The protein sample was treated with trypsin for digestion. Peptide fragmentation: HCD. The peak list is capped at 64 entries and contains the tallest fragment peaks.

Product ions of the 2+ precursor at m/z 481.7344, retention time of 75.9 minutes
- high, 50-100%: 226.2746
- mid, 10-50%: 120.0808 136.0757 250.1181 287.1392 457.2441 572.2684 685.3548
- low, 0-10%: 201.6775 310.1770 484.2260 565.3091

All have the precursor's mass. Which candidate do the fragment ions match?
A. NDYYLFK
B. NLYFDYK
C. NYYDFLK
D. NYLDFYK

Choice D, NYLDFYK. The b and y ions that match come to 0 for A, 2 for B, 1 for C and 4 for D.

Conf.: confident
Assigned peaks: Imm-F at 120.0808; Imm-Y at 136.0757; a2 at 250.1181; y2 at 310.1770; y3 at 457.2441; y4 at 572.2684; y5 at 685.3548